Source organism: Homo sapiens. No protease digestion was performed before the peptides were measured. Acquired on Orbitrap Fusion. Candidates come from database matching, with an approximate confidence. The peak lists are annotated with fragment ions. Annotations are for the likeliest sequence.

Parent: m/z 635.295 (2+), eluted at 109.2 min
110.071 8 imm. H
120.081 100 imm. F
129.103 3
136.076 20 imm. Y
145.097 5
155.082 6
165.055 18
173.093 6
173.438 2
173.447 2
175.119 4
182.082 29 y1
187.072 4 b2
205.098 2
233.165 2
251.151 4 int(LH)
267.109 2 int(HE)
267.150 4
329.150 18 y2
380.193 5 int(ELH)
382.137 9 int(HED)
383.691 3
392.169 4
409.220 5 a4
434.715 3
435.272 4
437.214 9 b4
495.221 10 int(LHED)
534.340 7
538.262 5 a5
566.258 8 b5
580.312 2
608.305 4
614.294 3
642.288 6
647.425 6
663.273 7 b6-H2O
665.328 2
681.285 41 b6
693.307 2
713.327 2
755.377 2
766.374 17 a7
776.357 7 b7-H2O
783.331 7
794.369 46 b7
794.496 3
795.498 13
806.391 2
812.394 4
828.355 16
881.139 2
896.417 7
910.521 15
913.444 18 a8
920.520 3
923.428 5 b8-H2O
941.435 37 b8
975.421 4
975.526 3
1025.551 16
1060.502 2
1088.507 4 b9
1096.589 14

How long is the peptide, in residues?
Length: 10 residues.

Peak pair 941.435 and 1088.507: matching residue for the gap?
Delta = 147.072; match: phenylalanine (F) (residue mass 147.068).

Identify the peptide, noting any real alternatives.
* GELHEDLFFY | 99%

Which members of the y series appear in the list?
y1 and y2.

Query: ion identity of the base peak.
The identity of the m/z 120.081 peak is imm. F: the immonium ion of phenylalanine.

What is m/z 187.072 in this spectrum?
What appears at m/z 187.072 is b2, namely the first 2 residues (GE), charge 1+.